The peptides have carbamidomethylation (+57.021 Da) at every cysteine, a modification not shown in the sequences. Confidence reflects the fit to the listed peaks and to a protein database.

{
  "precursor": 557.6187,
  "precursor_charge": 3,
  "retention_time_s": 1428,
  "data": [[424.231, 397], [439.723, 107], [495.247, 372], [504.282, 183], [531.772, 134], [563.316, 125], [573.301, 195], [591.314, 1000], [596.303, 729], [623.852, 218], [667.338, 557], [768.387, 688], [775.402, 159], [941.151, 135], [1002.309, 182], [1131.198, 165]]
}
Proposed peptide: DKLSFPSQTATAYNK
ID confidence: 90%
PTMs: none
Elemental formula: C74H115N19O25
Theoretical neutral mass: 1669.8312 Da
Mass error: +1.9 ppm
Peak assignments: 596.303 [y5], 667.338 [y6], 768.387 [y7], 591.314 [b5], 775.402 [b7], 439.723 [y8-H2O^2], 573.301 [b5-H2O], 563.316 [a5]

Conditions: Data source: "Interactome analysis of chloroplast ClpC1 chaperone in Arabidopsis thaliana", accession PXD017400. Taxon: Arabidopsis thaliana. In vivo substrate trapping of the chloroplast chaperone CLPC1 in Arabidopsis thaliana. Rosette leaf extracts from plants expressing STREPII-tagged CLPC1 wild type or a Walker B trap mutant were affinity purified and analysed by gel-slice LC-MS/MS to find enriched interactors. Sample details: material: rosette leaf, StrepTactin affinity eluate. Enzyme used for proteolysis: trypsin. Analysis was carried out on Q Exactive.